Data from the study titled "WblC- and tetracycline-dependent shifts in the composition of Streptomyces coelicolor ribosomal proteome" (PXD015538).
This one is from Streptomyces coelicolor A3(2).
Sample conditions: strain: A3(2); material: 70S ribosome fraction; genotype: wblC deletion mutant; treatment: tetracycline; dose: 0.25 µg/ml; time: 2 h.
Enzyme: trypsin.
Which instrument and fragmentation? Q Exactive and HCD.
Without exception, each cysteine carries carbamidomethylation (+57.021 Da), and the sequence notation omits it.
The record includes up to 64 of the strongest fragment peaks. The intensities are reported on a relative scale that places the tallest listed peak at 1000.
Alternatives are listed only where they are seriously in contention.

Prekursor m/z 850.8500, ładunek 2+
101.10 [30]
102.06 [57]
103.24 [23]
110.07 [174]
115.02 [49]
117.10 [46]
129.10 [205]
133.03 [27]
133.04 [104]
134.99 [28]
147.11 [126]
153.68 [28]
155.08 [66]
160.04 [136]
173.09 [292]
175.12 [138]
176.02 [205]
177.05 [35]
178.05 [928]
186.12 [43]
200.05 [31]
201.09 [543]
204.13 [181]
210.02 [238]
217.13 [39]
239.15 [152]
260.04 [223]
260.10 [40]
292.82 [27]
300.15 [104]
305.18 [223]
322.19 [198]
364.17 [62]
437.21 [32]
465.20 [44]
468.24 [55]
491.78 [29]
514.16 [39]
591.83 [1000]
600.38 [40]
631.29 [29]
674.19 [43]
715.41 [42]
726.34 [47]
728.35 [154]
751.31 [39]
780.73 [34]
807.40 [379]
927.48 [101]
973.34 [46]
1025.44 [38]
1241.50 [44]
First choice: AEVCSECHP[+15.9949]FYTGK
Conf.: 75%
Other contenders: another sequence or form, 25%
Fragment matches:
101.10 [30] = unknown
102.06 [57] = imm. E
103.24 [23] = unknown
110.07 [174] = imm. H
115.02 [49] = unknown
117.10 [46] = unknown
129.10 [205] = y1-H2O
133.03 [27] = unknown
133.04 [104] = imm. C(cam)
134.99 [28] = unknown
147.11 [126] = y1
153.68 [28] = unknown
155.08 [66] = unknown
160.04 [136] = unknown
173.09 [292] = a2
175.12 [138] = unknown
176.02 [205] = unknown
177.05 [35] = unknown
178.05 [928] = unknown
186.12 [43] = y2-H2O
200.05 [31] = unknown
201.09 [543] = b2
204.13 [181] = y2
210.02 [238] = unknown
217.13 [39] = unknown
239.15 [152] = unknown
260.04 [223] = unknown
260.10 [40] = unknown
292.82 [27] = unknown
300.15 [104] = b3
305.18 [223] = y3
322.19 [198] = unknown
364.17 [62] = unknown
437.21 [32] = unknown
465.20 [44] = unknown
468.24 [55] = y4
491.78 [29] = unknown
514.16 [39] = internal SECH
591.83 [1000] = unknown
600.38 [40] = unknown
631.29 [29] = unknown
674.19 [43] = unknown
715.41 [42] = unknown
726.34 [47] = unknown
728.35 [154] = y6
751.31 [39] = unknown
780.73 [34] = unknown
807.40 [379] = unknown
927.48 [101] = unknown
973.34 [46] = b8
1025.44 [38] = y8
1241.50 [44] = y10